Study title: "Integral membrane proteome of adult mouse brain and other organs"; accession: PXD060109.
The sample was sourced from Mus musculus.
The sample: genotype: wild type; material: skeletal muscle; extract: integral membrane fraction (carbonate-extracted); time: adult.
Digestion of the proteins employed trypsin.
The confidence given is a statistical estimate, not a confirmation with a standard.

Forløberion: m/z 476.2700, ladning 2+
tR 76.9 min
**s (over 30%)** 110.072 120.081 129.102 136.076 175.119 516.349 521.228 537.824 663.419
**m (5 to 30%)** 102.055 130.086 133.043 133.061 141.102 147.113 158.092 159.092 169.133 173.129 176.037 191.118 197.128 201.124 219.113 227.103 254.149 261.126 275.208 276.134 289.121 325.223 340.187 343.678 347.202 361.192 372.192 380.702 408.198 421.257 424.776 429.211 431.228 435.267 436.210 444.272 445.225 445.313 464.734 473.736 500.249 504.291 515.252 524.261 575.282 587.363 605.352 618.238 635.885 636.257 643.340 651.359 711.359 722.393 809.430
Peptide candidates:
* (fo)-M(ox)IFAGIKK	good
Molecular formula: C44H74N10O11S | Theoretical neutral mass: 950.5259 Da | Share of listed intensity explained: 40% | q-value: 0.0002
Peak annotations: y1 at 147.11; y2 at 275.21; y4 at 445.31; y5 at 516.35; y6 at 663.42; b1 at 176.04; b2 at 289.12; y1-H2O at 129.10; y1-NH3 at 130.09; b3-CH4SO at 372.19; b5-CH4SO at 500.25; a2 at 261.13; a3 at 408.20; precursor-CH4SO++ at 444.27; internal FAG at 276.13; Imm-F at 120.08